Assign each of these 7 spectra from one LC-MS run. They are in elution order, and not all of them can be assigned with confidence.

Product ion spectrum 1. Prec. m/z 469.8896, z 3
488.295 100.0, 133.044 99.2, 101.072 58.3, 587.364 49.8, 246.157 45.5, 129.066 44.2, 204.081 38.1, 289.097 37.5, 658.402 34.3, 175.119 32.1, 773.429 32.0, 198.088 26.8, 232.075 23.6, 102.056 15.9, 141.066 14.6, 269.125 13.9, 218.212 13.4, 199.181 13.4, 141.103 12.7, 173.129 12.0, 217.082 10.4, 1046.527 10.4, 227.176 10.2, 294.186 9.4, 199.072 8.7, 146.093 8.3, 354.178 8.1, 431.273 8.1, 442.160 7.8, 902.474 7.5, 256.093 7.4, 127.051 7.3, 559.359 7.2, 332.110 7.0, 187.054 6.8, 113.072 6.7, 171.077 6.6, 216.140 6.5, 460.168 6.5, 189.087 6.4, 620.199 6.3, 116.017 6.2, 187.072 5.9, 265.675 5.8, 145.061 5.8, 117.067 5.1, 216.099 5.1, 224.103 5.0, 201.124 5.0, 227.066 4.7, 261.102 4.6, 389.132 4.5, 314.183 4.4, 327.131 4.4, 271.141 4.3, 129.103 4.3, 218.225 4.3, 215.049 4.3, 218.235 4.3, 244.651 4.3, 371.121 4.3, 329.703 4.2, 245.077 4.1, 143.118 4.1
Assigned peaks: y1 = 175.119, y2 = 246.157, y3 = 488.295, y3(2+) = 244.651, y4 = 587.364, y4(2+) = 294.186, y5 = 658.402, y5(2+) = 329.703, y6 = 773.429, y7 = 902.474, y9 = 1046.527, b2 = 129.066, b3 = 289.097, a2 = 101.072, a3 = 261.102, GS-CO internal = 117.067, GS-H2O internal = 127.051, GS internal = 145.061, DA internal = 187.072, SE-CO internal = 189.087, AGS-H2O internal = 198.088, SE-H2O internal = 199.072, AC[+57.0215]-CO internal = 204.081, AGS internal = 216.099, SE internal = 217.082, ED-H2O internal = 227.066, AC[+57.0215] internal = 232.075, ED internal = 245.077, K[+114.0429]A internal = 314.183, SED internal = 332.110, GSED internal = 389.132, imm E = 102.056, imm C(cam) = 133.044
What it could be:
#1 GAC[+57.0215]AGSEDAVK[+114.0429]AR selected as M+2 | 99%
Mods: carbamidomethylation on C3 and a diglycine remnant of ubiquitin on K11
Theoretical neutral mass: 1404.6416 Da
Share of listed intensity explained: 76%
Neutral mass: 1406.647 Da (M+2 peak)

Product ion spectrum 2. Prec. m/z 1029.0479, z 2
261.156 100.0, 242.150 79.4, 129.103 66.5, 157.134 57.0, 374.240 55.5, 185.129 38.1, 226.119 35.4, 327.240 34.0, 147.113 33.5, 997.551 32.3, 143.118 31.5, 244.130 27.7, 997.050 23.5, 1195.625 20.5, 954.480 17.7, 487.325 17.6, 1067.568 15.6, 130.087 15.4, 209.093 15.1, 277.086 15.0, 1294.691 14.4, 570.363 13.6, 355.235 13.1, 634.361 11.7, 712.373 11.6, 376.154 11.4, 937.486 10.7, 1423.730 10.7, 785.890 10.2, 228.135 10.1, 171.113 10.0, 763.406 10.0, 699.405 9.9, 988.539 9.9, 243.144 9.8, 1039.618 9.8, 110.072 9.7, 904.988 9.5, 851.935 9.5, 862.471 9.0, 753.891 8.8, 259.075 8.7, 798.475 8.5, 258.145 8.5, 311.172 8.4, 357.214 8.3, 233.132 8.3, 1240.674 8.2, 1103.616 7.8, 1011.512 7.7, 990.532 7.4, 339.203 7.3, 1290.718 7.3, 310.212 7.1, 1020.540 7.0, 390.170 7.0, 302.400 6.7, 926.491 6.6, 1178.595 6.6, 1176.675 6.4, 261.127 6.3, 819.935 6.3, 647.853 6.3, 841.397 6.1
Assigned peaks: y1 = 147.113, y2 = 261.156, y3 = 374.240, y4 = 487.325, y5 = 634.361, y6 = 763.406, y7 = 862.471, y8 = 990.532, y9 = 1103.616, y10 = 1240.674, y14(2+) = 851.935, b2 = 185.129, b3 = 242.150, b4 = 355.235, b9 = 954.480, b10 = 1067.568, b11 = 1195.625, b12 = 1294.691, b12(2+) = 647.853, b13 = 1423.730, b13(2+) = 712.373, b14(2+) = 785.890, y1-H2O = 129.103, y1-NH3 = 130.087, y2-H2O = 243.144, y2-NH3 = 244.130, y3-NH3 = 357.214, y5-CH4SO = 570.363, y6-CH4SO = 699.405, y7-CH4SO = 798.475, y9-CH4SO = 1039.618, y10-CH4SO = 1176.675, y11-CH4SO = 1290.718, y14-CH4SO(2+) = 819.935, b11-NH3 = 1178.595, a2 = 157.134, a4 = 327.240, a9 = 926.491, prec-CH4SO(2+) = 997.050, prec-NH3(2+) = 1020.540, IG-CO internal = 143.118, IG internal = 171.113, QV internal = 228.135, M[+15.9949]I-CO internal = 233.132, GIS internal = 258.145, EM[+15.9949]-H2O internal = 259.075, M[+15.9949]I internal = 261.127, EM[+15.9949] internal = 277.086, VEM[+15.9949] internal = 376.154, EM[+15.9949]I internal = 390.170, imm H = 110.072, prec-CH4SO(2+) M+1 = 997.551
What it could be:
#1 AIGISNFNHLQVEM[+15.9949]ILNK | 99%
Mods: oxidation on M14
Theoretical neutral mass: 2056.0775 Da
Share of listed intensity explained: 88%
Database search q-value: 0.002
Neutral mass: 2056.081 Da

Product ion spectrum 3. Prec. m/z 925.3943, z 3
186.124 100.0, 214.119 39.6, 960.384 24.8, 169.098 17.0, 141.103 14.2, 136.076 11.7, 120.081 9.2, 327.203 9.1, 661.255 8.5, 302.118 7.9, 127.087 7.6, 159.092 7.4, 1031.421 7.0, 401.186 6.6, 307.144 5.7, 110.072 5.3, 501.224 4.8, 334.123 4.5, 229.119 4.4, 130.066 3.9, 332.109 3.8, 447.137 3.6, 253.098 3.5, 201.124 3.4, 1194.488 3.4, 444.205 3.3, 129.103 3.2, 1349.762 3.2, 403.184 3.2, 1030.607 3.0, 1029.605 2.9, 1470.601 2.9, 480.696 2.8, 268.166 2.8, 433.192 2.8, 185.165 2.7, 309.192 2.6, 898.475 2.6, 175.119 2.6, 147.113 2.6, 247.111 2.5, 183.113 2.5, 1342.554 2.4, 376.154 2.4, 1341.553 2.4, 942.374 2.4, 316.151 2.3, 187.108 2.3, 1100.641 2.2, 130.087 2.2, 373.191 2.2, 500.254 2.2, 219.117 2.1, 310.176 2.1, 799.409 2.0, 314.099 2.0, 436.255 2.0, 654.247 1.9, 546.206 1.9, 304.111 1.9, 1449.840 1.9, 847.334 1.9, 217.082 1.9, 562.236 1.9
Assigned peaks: y1 = 147.113, y2 = 307.144, y3 = 444.205, y4 = 501.224, y5 = 661.255, y6 = 847.334, y7 = 960.384, y7(2+) = 480.696, y8 = 1031.421, y9 = 1194.488, y10 = 1341.553, y11 = 1470.601, b2 = 214.119, b3 = 327.203, y1-H2O = 129.103, y1-NH3 = 130.087, b3-H2O = 309.192, b3-NH3 = 310.176, a2 = 186.124, LD-CO internal = 201.124, SE internal = 217.082, M[+15.9949]V-CO internal = 219.117, LD internal = 229.119, M[+15.9949]V internal = 247.111, DSE-H2O internal = 314.099, LDS internal = 316.151, DSE internal = 332.109, WM[+15.9949] internal = 334.123, M[+15.9949]VE internal = 376.154, DVW internal = 401.186, VWM[+15.9949] internal = 433.192, DSED internal = 447.137, WM[+15.9949]VE internal = 562.236, P[+15.9949]WC[+57.0215]GH internal = 654.247, imm H = 110.072, imm F = 120.081, imm Y = 136.076, imm W = 159.092, y10 M+1 = 1342.554
What it could be:
#1 NVLDSEDVWM[+15.9949]VEFYAP[+15.9949]WC[+57.0215]GHC[+57.0215]K | 50%
#2 NVLDSEDVWM[+15.9949]VEFYAPW[+15.9949]C[+57.0215]GHC[+57.0215]K | 30%
#3 NVLDSEDVW[+15.9949]MVEFYAP[+15.9949]WC[+57.0215]GHC[+57.0215]K | 5%
Positional isomers that this scan does not fully resolve.
Neutral mass: 2773.161 Da

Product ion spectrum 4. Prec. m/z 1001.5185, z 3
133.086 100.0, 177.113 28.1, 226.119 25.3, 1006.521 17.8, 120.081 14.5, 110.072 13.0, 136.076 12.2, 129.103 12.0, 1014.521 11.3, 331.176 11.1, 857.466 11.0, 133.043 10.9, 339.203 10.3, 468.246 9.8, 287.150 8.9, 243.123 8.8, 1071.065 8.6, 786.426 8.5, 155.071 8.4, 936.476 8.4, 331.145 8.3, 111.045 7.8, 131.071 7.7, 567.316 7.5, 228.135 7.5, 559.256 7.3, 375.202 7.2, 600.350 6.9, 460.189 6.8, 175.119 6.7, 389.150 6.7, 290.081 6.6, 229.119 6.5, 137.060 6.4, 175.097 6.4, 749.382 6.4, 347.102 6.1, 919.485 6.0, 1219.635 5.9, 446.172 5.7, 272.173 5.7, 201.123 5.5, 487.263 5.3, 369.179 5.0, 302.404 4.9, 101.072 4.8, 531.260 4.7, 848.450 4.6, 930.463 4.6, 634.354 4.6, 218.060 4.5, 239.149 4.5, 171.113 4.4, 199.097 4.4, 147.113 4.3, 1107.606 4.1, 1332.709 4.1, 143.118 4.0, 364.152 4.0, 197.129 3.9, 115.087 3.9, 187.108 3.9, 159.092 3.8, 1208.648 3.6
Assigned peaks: y1 = 147.113, y5 = 634.354, y6 = 749.382, y7 = 848.450, y8 = 919.485, y9 = 1006.521, y11 = 1219.635, y12 = 1332.709, y2-NH3 = 187.108, a2 = 129.103, imm Q = 101.072, imm F = 120.081
What it could be:
#1 GVPQIEVTFDIDAN[+0.9840]GILNVSAVDK[+114.0429]STGK | 75%
#2 GVPQIEVTFDIDANGILNVSAVDKSTGK[+114.0429] selected as M+1 | 10%
Neutral mass: 3001.534 Da

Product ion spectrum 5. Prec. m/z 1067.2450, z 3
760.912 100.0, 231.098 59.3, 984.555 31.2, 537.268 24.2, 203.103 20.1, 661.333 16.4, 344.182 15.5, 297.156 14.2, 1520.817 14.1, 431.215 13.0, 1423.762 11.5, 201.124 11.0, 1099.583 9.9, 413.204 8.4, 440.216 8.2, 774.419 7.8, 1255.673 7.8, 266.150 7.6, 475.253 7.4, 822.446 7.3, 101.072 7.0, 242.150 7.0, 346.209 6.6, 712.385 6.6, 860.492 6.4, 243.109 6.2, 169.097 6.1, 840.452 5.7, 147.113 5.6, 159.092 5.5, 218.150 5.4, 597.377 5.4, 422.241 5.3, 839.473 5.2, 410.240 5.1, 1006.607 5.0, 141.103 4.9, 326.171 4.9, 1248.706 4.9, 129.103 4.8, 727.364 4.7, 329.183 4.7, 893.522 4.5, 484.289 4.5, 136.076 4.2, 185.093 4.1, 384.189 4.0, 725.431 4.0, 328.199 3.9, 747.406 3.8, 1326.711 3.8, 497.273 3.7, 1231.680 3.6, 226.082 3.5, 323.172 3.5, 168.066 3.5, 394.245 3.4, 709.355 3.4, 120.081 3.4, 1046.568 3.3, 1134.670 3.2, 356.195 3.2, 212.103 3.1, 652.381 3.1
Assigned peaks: y1 = 147.113, y2 = 218.150, y3 = 346.209, y4 = 475.253, y5 = 661.333, y6 = 774.419, y8 = 984.555, y9 = 1099.583, y11 = 1255.673, y12 = 1326.711, y13 = 1423.762, y13(2+) = 712.385, y14 = 1520.817, y14(2+) = 760.912, b2 = 231.098, b3 = 344.182, b4 = 431.215, b7 = 727.364, b8 = 840.452, y1-H2O = 129.103, y2-NH3 = 201.124, y3-H2O = 328.199, y3-NH3 = 329.183, b3-H2O = 326.171, b4-H2O = 413.204, b7-H2O = 709.355, b8-H2O = 822.446, a2 = 203.103, PA-CO internal = 141.103, PA internal = 169.097, SP internal = 185.093, NP internal = 212.103, QI internal = 242.150, QN internal = 243.109, PPA internal = 266.150, PAQ internal = 297.156, PPAG internal = 323.172, LQN internal = 356.195, SPAQ internal = 384.189, PAQI internal = 410.240, PPAGV internal = 422.241, PAGVD internal = 440.216, QIK[+114.0429] internal = 484.289, PPAGVD internal = 537.268, IK[+114.0429]QL internal = 597.377, PAQIK[+114.0429] internal = 652.381, imm Q = 101.072, imm W = 159.092
What it could be:
#1 TELSPAQIK[+114.0429]QLLQNPPAGVDPIIWEQAK selected as M+1 | 90%
#2 TELSPAQIK[+114.0429]QLLQN[+0.9840]PPAGVDPIIWEQAK | 5%
Either deamidation, or the instrument picked a heavier isotope.
Mods: a diglycine remnant of ubiquitin on K9
Theoretical neutral mass: 3197.7085 Da
Share of listed intensity explained: 89%
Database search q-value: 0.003
Neutral mass: 3198.713 Da (M+1 peak)

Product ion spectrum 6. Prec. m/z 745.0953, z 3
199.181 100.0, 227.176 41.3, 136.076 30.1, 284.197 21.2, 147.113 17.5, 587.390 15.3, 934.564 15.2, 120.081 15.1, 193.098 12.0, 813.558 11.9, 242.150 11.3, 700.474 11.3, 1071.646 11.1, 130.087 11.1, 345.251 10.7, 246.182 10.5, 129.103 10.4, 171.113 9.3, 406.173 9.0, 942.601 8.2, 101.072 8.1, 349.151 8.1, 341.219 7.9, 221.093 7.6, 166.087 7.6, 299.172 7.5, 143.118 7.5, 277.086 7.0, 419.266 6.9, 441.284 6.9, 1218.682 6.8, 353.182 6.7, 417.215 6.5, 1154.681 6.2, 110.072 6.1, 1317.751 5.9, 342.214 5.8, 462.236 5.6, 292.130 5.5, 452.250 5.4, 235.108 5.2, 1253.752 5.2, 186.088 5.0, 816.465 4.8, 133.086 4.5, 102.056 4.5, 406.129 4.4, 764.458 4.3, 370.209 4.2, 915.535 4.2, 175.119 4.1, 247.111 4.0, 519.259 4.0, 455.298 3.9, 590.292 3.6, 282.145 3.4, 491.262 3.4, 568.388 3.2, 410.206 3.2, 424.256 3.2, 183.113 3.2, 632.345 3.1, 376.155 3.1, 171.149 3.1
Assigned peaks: y1 = 147.113, y2 = 246.182, y3 = 345.251, y4 = 587.390, y5 = 700.474, y6 = 813.558, y7 = 942.601, y8 = 1071.646, y9 = 1218.682, y10 = 1317.751, b2 = 227.176, b3 = 284.197, b6 = 632.345, b8 = 816.465, b9 = 915.535, y1-H2O = 129.103, y1-NH3 = 130.087, y9-CH4SO = 1154.681, y10-CH4SO = 1253.752, a2 = 199.181, LG-CO internal = 143.118, LG internal = 171.113, QG internal = 186.088, GY-CO internal = 193.098, GY internal = 221.093, GIA internal = 242.150, VM[+15.9949] internal = 247.111, M[+15.9949]E internal = 277.086, YQ internal = 292.130, QGI internal = 299.172, GIAV internal = 341.219, K[+114.0429]V internal = 342.214, GYQ internal = 349.151, QGIA internal = 370.209, VM[+15.9949]E internal = 376.155, M[+15.9949]EE internal = 406.129, GYQG internal = 406.173, AVVM[+15.9949] internal = 417.215, K[+114.0429]VV internal = 441.284, LK[+114.0429]V internal = 455.298, LGYQ internal = 462.236, LLK[+114.0429]V internal = 568.388, imm Q = 101.072, imm E = 102.056, imm Y = 136.076
What it could be:
#1 LLGYQGIAVVM[+15.9949]EELLK[+114.0429]VVK selected as M+1 | 99%
Mods: oxidation on M11 and a diglycine remnant of ubiquitin on K16
Theoretical neutral mass: 2231.2599 Da
Share of listed intensity explained: 82%
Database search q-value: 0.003
Neutral mass: 2232.264 Da (M+1 peak)

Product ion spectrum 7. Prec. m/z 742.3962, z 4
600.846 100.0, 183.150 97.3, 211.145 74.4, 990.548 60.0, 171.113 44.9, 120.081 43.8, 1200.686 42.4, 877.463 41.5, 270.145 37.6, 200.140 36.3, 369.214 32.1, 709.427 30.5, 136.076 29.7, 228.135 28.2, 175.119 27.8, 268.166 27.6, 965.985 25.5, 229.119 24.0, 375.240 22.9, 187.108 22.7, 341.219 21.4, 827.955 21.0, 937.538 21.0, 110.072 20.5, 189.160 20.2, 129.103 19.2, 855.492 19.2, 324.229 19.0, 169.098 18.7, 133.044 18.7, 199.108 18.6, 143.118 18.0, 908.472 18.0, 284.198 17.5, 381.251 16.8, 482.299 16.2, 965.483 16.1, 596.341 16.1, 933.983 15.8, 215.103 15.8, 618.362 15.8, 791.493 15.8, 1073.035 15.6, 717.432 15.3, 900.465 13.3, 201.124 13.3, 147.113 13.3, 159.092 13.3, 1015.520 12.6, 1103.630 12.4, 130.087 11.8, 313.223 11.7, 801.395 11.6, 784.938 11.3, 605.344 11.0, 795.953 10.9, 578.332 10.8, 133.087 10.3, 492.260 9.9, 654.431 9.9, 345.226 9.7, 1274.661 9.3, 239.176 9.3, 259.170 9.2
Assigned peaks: y1 = 175.119, y3 = 345.226, y4 = 492.260, y5 = 605.344, y7 = 855.492, y13(2+) = 827.955, y15(2+) = 965.483, b2 = 199.108, b3 = 270.145, b4 = 369.214, b5 = 482.299, b7 = 596.341, b8 = 709.427, b10 = 937.538, y6-CH4SO = 654.431, y7-CH4SO = 791.493, y13-CH4SO(2+) = 795.953, b7-H2O = 578.332, a2 = 171.113, a4 = 341.219, IGG internal = 228.135, PAV internal = 268.166, AVI internal = 284.198, PAVI internal = 381.251, imm H = 110.072, imm C(cam) = 133.044, y15(2+) M+1 = 965.985
What it could be:
#1 TPAVIGGLLDVDC[+57.0215]SEEVIK[+114.0429]HLIM[+15.9949]AVR selected as M+1 | 99%
Mods: carbamidomethylation on C13, a diglycine remnant of ubiquitin on K19 and oxidation on M23
Theoretical neutral mass: 2964.5413 Da
Share of listed intensity explained: 37%
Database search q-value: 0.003
Neutral mass: 2965.556 Da (M+1 peak)

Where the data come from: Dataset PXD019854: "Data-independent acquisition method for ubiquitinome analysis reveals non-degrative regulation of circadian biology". The material is from Homo sapiens. Digestion enzyme: trypsin. Acquisition details: instrument Q Exactive, fragmentation HCD.